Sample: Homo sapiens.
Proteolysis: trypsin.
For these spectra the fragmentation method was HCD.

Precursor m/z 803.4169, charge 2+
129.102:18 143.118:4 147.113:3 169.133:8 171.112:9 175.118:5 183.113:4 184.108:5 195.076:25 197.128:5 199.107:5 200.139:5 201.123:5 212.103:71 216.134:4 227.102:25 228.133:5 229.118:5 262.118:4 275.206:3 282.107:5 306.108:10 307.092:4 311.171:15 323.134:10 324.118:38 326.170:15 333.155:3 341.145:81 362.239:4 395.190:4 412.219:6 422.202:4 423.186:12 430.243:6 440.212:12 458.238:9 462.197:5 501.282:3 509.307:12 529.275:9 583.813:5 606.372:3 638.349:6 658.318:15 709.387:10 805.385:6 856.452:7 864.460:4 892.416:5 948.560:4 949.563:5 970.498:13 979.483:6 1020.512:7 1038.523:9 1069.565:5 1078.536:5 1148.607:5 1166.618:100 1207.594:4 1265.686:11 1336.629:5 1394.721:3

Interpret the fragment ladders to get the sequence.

Converting the precursor at m/z 803.4169 (2+) to neutral mass gives 1604.819 Da.

Here is the y series, read from the C-terminus and starting from water plus a proton (19.018):
y1 147.113: +128.095 = K
y2 275.206: +128.093 = K
y3 362.239: +87.033 = S
y4 509.307: +147.068 = F
y5 638.349: +129.042 = E
y6 709.387: +71.038 = A
y7 856.452: +147.065 = F
y8 970.498: +114.046 = N
y9 1069.565: +99.067 = V
y10 1166.618: +97.053 = P
y11 1265.686: +99.068 = V
y12 1394.721: +129.035 = E
Last y ion to MH+: 211.11 = a gap consistent with N + P

b series, N-terminal end first, starting from the mass of a proton (1.007):
b2 212.103: +211.096 = a gap consistent with N + P
b3 341.145: +129.042 = E
b4 440.212: +99.067 = V

What the steps support is [211.096]EVPVNFAEFSKK; they leave the rest open.

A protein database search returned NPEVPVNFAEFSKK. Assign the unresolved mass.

NP accounts for the 211.096 gap (calc. 211.096).
Peptide mass: 1604.820 Da (calculated).

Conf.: high
Peak labels: 129.10 (y1-H2O) | 147.11 (y1) | 169.13 (internal VP-CO) | 184.11 (a2) | 195.08 (b2-NH3) | 197.13 (internal VP) | 199.11 (internal PE-CO) | 201.12 (internal EV-CO) | 212.10 (b2) | 216.13 (internal SK) | 227.10 (internal PE) | 229.12 (internal EV) | 262.12 (internal NF) | 275.21 (y2) | 311.17 (internal PVN) | 323.13 (b3-H2O) | 324.12 (b3-NH3) | 326.17 (internal PEV) | 333.16 (internal NFA) | 341.15 (b3) | 362.24 (y3) | 412.22 (a4) | 422.20 (b4-H2O) | 423.19 (b4-NH3) | 440.21 (b4) | 458.24 (internal PVNF) | 462.20 (internal NFAE) | 509.31 (y4) | 529.28 (internal PVNFA) | 583.81 (y10^2) | 638.35 (y5) | 658.32 (internal PVNFAE) | 709.39 (y6) | 856.45 (y7) | 970.50 (y8) | 1069.57 (y9) | 1148.61 (y10-H2O) | 1166.62 (y10) | 1265.69 (y11) | 1394.72 (y12)